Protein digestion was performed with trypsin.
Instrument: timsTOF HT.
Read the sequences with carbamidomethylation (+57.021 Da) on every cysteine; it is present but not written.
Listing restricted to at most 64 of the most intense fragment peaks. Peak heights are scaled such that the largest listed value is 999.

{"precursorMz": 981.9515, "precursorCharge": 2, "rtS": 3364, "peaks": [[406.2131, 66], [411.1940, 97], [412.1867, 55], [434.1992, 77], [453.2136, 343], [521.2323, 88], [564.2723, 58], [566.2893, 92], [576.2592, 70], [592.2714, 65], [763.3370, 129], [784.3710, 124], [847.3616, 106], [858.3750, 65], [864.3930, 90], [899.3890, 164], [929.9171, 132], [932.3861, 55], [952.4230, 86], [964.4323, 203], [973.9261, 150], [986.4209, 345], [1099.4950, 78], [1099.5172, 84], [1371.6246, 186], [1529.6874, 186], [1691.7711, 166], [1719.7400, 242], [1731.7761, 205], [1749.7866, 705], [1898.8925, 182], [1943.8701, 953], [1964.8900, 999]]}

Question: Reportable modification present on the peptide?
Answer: Yes, it carries oxidation on M13.

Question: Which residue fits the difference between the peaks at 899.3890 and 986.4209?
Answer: Delta = 87.0319; match: serine (S) (residue mass 87.0320).

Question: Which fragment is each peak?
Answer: {"b4": 434.20, "y3": 453.21, "b5": 521.23, "y4": 566.29, "b6": 592.27, "b8": 763.34, "y6": 784.37, "b9-NH3": 847.36, "b9": 864.39, "y7": 899.39, "y8": 986.42, "y9": 1099.52, "y12": 1371.62, "y14": 1529.69, "y16-H2O": 1731.78, "y16": 1749.79}

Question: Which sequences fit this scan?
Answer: NVGYSAGNTLSDM(+15.99)AIYDR (prob. 99%)

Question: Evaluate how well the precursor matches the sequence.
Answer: m/z (calc) = 981.9467; error = +4.9 ppm.

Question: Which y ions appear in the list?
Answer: y3, y4, y6, y7, y8, y9, y12, y14 and y16.

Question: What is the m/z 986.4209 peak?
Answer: m/z 986.4209 is identified as y8, representing the last 8 residues (SDMAIYDR), charge 1+.